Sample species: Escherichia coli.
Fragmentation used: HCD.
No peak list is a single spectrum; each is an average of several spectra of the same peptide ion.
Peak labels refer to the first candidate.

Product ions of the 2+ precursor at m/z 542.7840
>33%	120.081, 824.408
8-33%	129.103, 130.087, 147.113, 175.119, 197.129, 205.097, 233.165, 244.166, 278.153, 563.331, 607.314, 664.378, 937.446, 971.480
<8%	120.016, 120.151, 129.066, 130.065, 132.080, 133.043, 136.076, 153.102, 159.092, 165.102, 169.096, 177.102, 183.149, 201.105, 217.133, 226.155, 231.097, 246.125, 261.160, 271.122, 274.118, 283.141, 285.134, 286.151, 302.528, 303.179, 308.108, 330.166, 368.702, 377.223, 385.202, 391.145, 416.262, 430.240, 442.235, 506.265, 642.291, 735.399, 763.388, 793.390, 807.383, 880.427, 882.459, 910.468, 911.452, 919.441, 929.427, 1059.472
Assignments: y(1) at 175.12, y(2) at 303.18, y(3) at 416.26, y(4) at 563.33, y(5) at 664.38, y(6) at 824.41, y(7) at 971.48, b(2) at 261.16, y(2)-NH3 at 286.15, y(6)-NH3 at 807.38, a(2) at 233.17, internal-FC[Carbamidomethyl] at 308.11, imm(F) at 120.08, imm(C(cam)) at 133.04
Possible peptides: {"IFC[Carbamidomethyl]TFLQR": "99%"}
Mods: carbamidomethylation on C3 | Explained intensity: 48% | Protein match: Probable Fe(2+)-trafficking protein (yggX, P0A8P3)